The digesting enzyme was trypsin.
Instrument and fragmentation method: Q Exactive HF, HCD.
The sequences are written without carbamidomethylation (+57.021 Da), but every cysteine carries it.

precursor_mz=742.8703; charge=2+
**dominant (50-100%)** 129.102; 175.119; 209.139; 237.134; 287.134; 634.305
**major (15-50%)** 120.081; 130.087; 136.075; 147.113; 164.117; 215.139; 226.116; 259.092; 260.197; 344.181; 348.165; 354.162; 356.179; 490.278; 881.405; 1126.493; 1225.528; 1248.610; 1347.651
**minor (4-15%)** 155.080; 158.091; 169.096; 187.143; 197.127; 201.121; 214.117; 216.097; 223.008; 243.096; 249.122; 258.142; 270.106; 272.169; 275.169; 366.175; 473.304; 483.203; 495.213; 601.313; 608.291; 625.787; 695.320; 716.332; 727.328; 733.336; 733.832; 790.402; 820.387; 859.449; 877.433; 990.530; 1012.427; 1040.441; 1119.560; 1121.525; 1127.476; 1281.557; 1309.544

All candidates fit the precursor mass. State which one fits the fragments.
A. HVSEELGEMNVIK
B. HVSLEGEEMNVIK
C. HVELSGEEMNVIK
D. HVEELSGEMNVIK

Select D (HVEELSGEMNVIK).

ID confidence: 0.99
Matched peaks: 147.113 = y1, 260.197 = y2, 473.304 = y4, 790.402 = y7, 877.433 = y8, 990.530 = y9, 1119.560 = y10, 1248.610 = y11, 1347.651 = y12, 237.134 = b2, 366.175 = b3, 495.213 = b4, 608.291 = b5, 695.320 = b6, 348.165 = b6^2+, 881.405 = b8, 1012.427 = b9, 1126.493 = b10, 1225.528 = b11, 129.102 = y1-H2O, 130.087 = y1-NH3, 859.449 = y8-H2O, 209.139 = a2, 258.142 = int LSG